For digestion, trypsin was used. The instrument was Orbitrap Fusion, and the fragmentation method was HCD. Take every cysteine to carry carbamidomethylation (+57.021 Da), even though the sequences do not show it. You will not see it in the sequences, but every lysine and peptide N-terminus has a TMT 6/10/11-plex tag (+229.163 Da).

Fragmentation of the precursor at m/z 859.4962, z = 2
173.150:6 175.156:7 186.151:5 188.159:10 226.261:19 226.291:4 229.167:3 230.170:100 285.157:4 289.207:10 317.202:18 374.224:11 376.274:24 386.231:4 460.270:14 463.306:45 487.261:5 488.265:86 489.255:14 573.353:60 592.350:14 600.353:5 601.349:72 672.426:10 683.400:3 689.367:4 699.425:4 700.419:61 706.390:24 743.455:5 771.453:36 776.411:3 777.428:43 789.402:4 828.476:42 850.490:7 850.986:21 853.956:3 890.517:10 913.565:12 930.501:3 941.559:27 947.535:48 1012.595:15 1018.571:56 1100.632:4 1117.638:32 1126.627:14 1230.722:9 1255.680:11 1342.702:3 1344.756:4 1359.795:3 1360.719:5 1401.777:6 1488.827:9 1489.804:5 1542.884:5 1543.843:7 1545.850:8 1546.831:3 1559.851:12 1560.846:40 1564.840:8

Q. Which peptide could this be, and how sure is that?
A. SGNIVAGIANESK [0.99]

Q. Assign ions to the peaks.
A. y1 at 376.274 | y2 at 463.306 | y3 at 592.350 | y4 at 706.390 | y5 at 777.428 | y6 at 890.517 | y7 at 947.535 | y8 at 1018.571 | y9 at 1117.638 | y10 at 1230.722 | y11 at 1344.756 | y12 at 1401.777 | b1 at 317.202 | b2 at 374.224 | b3 at 488.265 | b4 at 601.349 | b5 at 700.419 | b6 at 771.453 | b7 at 828.476 | b8 at 941.559 | b9 at 1012.595 | b11 at 1255.680 | b12 at 1342.702 | y4-NH3 at 689.367 | y7-NH3 at 930.501 | a1 at 289.207 | a3 at 460.270 | a4 at 573.353 | a5 at 672.426 | a6 at 743.455 | a8 at 913.565 | precursor-H2O++ at 850.490 | precursor-NH3++ at 850.986 | internal GNI at 285.157 | cleaved tag at 230.170

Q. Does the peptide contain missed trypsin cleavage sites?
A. No.

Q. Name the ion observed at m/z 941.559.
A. m/z 941.559 corresponds to b8, i.e. the first 8 residues (SGNIVAGI), charge 1+.

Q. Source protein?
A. GMP synthase [glutamine-hydrolyzing] (GMPS, P49915), residues 170 to 182.